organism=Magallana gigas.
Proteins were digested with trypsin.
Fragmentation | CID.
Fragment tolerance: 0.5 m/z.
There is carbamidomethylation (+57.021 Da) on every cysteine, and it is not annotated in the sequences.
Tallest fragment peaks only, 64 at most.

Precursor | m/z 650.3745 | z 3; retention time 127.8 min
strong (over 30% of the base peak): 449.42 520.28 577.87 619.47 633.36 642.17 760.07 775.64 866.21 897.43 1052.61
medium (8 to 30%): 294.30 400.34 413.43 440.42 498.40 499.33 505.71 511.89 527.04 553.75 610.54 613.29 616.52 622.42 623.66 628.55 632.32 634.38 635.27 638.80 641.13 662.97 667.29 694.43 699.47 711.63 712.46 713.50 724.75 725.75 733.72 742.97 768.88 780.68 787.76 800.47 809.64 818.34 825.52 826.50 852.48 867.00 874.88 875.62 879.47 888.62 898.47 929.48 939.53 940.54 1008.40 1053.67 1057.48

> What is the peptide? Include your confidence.
TVLVAEVLNIPTAEVPQR, 99%

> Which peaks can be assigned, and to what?
400.34 y3 | 449.42 y8(2+) | 499.33 y4 | 505.71 y9(2+) | 527.04 b10(2+) | 613.29 b6 | 619.47 y11(2+) | 694.43 b7-H2O | 699.47 y6 | 712.46 b7 | 713.50 b7 M+1 | 760.07 y14-H2O(2+) | 768.88 y14(2+) | 775.64 b15(2+) | 800.47 y7 | 825.52 b8 | 826.50 b8 M+1 | 897.43 y8 | 898.47 y8 M+1 | 939.53 b9 | 940.54 b9 M+1 | 1052.61 b10 | 1053.67 b10 M+1

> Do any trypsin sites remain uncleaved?
None.